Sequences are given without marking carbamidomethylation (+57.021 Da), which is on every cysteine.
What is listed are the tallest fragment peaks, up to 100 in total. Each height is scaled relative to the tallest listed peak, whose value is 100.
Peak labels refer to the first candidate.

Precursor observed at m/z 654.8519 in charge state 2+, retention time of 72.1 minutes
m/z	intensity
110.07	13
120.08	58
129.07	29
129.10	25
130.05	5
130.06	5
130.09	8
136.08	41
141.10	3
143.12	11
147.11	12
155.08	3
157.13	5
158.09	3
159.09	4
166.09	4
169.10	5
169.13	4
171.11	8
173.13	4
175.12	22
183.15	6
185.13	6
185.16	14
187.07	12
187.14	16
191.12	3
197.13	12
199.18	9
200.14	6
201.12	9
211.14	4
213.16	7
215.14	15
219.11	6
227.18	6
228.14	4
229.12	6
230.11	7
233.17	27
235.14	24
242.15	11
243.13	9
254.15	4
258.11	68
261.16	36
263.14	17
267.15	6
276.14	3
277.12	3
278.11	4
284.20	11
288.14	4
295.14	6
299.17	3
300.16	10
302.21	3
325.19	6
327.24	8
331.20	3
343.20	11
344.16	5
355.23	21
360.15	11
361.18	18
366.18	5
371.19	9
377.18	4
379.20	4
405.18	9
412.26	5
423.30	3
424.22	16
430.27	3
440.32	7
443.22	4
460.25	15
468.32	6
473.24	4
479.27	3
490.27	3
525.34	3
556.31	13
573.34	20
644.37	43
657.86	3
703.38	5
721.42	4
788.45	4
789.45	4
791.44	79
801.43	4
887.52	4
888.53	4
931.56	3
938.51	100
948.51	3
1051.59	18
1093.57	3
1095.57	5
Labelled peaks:
y(1)	175.12
y(3)	361.18
y(4)	460.25
y(5)	573.34
y(6)	644.37
y(7)	791.44
y(8)	938.51
y(9)	1051.59
b(2)	129.07
b(3)	258.11
b(4)	371.19
y(1)-NH3	158.09
y(3)-NH3	344.16
y(4)-NH3	443.22
y(5)-NH3	556.31
a(3)	230.11
a(4)	343.20
int(AL-CO)	157.13
int(AL)	185.13
int(GE)	187.07
int(FA-CO)	191.12
int(EI-CO)	215.14
int(FA)	219.11
int(IF-CO)	233.17
int(EI)	243.13
int(IF)	261.16
int(FF-CO)	267.15
int(ALV)	284.20
int(FF)	295.14
int(GEI)	300.16
int(FFA)	366.18
int(IFFA)	479.27
Imm-F	120.08
Proposed sequence: AGEIFFALVGER (0.99)
Chemical formula: C61H93N15O17 | Theoretical neutral mass: 1307.6874 Da | Intensity explained: 58% | Backbone bonds with an ion: 9 of 11 | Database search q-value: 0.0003 | Order taken from the database: A1-G2, G10-E11
Looks chimeric with: VIFFEELVSPK, charge 2, m/z 654.37; its peaks: y(1) 147.11, b(2) 213.16, y(3) 331.20, y(4) 430.27, y(7) 801.43, y(8) 948.51, y(9) 1095.57

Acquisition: The peptides come from proteins digested with trypsin. The mass spectrometer used was Orbitrap Exploris 480, with HCD as the fragmentation method.